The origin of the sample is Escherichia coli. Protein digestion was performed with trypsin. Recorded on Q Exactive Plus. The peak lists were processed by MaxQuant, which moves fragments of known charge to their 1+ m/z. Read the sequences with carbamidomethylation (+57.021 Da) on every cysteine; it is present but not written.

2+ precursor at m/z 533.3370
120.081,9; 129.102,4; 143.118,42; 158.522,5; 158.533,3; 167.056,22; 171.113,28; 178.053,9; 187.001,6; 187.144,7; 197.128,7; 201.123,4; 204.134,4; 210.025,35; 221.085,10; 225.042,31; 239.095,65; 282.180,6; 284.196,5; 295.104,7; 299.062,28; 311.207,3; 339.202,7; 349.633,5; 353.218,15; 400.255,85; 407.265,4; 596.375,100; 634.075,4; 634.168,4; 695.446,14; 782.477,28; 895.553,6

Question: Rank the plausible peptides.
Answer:
1. GILSVPVPVGK [99%]

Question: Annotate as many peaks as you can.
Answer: y6 at 596.375 | y4 at 400.255 | a2 at 143.118 | y8 at 782.477 | b2 at 171.113 | b4-H2O at 353.218 | y7 at 695.446 | int VP at 197.128 | y9 at 895.553 | b3 at 284.196 | y2 at 204.134 | int LS at 201.123 | y1-H2O at 129.102